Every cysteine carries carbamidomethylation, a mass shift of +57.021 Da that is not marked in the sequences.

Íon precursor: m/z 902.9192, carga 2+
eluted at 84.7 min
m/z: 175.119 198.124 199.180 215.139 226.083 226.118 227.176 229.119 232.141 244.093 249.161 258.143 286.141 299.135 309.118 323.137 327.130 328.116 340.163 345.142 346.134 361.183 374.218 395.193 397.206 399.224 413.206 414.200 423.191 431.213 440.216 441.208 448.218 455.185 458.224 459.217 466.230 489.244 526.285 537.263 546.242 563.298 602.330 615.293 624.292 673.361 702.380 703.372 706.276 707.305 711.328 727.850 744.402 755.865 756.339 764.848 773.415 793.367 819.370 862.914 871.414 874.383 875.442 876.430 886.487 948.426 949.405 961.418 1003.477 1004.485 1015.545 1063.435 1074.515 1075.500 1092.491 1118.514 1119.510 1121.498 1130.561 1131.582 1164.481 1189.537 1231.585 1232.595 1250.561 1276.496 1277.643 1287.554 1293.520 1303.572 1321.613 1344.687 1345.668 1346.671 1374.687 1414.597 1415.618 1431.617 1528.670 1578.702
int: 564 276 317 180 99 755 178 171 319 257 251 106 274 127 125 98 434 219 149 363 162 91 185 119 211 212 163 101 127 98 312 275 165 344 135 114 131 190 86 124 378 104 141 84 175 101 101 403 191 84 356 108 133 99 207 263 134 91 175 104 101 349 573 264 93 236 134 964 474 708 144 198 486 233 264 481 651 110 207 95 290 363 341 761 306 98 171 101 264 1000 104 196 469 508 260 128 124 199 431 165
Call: (pyro)-QAITSAGTGCMAALDAQR [near certain]
PTMs: cyclisation to pyroglutamate on the N-terminus
Formula: C72H121N23O27S2
Calculated monoisotopic mass: 1803.8244 Da
Share of listed intensity explained: 17%
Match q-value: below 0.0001
Protein match: Thioredoxin reductase (trxB, Q1LQK6)
Residues: 294-311
Peak assignments: y1 (175.119) | y3 (374.218) | y4 (489.244) | y5 (602.330) | y6 (673.361) | y7 (744.402) | y8 (875.442) | y10 (1092.491) | y12 (1250.561) | y13 (1321.613) | b4 (397.206) | b15 (1431.617) | y13-H2O (1303.572) | b5-H2O (466.230) | b6-H2O (537.263) | b15-NH3 (1414.597)
Probable co-eluting peptide: ENTIIIDGAGDASAIEGR (2+), giving y2 (232.141) | b2 (244.093) | b3 (345.142) | y3 (361.183) | b4 (458.224) | y7 (703.372) | y11 (1003.477) | y12 (1118.514) | y13 (1231.585)

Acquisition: The sample comes from Cupriavidus metallidurans CH34. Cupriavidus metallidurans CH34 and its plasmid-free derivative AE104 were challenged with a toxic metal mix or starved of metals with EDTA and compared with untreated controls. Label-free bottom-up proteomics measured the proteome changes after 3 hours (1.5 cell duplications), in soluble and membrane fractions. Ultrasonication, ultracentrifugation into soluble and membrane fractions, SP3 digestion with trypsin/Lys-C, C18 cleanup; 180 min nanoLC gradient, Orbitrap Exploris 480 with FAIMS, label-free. Sample conditions: medium: Tris-buffered mineral salt medium with sodium gluconate. Enzyme: trypsin. Spectra from Orbitrap Exploris 480, fragmentation method HCD.